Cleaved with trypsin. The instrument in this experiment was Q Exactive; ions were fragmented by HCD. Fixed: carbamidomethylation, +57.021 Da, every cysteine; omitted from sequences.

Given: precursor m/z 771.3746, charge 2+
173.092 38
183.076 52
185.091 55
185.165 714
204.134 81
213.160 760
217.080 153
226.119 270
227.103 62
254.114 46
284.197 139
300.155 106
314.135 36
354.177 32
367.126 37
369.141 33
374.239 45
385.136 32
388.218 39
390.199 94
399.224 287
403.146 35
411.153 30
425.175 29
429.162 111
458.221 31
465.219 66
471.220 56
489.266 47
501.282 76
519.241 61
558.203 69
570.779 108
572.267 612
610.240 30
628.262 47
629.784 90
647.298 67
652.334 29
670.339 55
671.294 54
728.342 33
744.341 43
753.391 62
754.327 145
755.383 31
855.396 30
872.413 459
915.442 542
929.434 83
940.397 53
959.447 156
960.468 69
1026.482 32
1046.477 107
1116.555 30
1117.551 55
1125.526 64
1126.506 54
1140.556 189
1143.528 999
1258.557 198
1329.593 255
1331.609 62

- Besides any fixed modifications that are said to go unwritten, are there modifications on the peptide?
  Negative.

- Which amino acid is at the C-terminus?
  K (lysine).

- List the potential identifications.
  VLADPSSPQQEGEGK [high]

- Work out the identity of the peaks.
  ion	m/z
PS internal	185.091
a2	185.165
y2	204.134
b2	213.160
PQ internal	226.119
b3	284.197
LAD internal	300.155
PQQ internal	354.177
y4	390.199
b4	399.224
y9-H2O 2+	471.220
y5	519.241
y11 2+	572.267
y12 2+	629.784
y6	647.298
b7-H2O	652.334
b7	670.339
y8	872.413
y9	959.447
y10	1046.477
y11-H2O	1125.526
y11-NH3	1126.506
y11	1143.528
y12	1258.557
y13	1329.593

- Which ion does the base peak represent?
  The signal at m/z 1143.528 is annotated y11: the last 11 residues (PSSPQQEGEGK), charge 1+.